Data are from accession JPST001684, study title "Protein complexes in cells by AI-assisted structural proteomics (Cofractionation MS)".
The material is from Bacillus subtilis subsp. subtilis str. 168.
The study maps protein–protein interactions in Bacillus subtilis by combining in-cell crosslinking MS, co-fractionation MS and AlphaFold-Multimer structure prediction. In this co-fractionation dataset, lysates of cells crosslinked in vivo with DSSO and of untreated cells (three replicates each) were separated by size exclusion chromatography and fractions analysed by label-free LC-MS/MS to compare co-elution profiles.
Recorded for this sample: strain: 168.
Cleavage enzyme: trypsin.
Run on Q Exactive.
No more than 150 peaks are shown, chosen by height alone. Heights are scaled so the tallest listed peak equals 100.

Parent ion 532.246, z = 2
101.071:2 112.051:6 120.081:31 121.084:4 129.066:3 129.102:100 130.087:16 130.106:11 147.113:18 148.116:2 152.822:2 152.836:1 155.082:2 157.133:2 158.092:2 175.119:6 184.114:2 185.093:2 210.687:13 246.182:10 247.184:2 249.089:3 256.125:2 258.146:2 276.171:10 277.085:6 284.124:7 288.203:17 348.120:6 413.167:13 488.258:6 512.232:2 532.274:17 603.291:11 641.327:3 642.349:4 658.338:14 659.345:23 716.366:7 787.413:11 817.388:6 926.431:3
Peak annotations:
ion	m/z
y1	175.119
y4	488.258
y5	603.291
y6	716.366
y7	787.413
b2	277.085
b3	348.120
y1-NH3	158.092
b3-CH4SO	284.124
b5-CH4SO	512.232
a2	249.089
imm. Q	101.071
Candidates, best first:
  M[Oxidation]EAIDQNAR (99%)
PTMs: oxidation on M1 | Chemical formula: C41H70N14O17S | Monoisotopic mass: 1062.4764 Da | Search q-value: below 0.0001 | Protein match: Cystathionine gamma-lyase (mccB, O05394) | Protein's organism: Bacillus subtilis | Measured neutral mass: 1062.477 Da | Order not fixed by the main ion series: M1-E2, Q6-A8